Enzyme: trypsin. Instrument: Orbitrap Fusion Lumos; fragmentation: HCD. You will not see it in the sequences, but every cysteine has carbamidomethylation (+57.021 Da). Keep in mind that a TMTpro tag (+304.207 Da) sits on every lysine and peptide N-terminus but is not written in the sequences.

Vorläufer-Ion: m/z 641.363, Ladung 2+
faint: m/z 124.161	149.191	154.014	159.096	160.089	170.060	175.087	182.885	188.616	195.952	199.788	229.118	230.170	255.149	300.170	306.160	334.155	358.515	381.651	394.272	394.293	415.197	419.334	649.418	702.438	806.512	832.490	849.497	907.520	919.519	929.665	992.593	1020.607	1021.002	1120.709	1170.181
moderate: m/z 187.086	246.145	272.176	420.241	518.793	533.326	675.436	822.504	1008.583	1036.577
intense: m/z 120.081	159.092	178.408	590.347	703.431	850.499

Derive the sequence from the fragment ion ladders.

In neutral form, the 2+ precursor at m/z 641.363 has a mass of 1280.711 Da.

The b ladder begins at 1.007 (a proton) and is read from the N-terminus:
b1 420.241: +419.234 = D with the terminal +304.21
b2 533.326: +113.085 = L/I
b3 590.347: +57.021 = G
b4 703.431: +113.084 = L/I
b5 850.499: +147.068 = F
b6 1036.577: +186.078 = W
Going from the last b ion to the whole peptide (MH+ minus water): 227.13 = a gap that could be A + R, or L/I + N, or Q + V

Together the steps give DLGLFW<gap 227.13>, with each open stretch written as its mass. Each L may be isoleucine.

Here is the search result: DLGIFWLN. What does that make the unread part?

227.13: LN, 227.127 by calculation
Peptide mass: 1280.709 Da (calculated).

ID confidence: 99%
Peak labels: 120.08 [F immonium], 159.09 [W immonium], 229.12 [y2-NH3], 246.15 [y2], 272.18 [internal WL-CO], 300.17 [internal WL], 306.16 [internal FW-CO], 334.16 [internal FW], 415.20 [y3-NH3], 420.24 [b1], 533.33 [b2], 590.35 [b3], 675.44 [a4], 703.43 [b4], 822.50 [a5], 832.49 [b5-H2O], 850.50 [b5], 1008.58 [a6], 1036.58 [b6]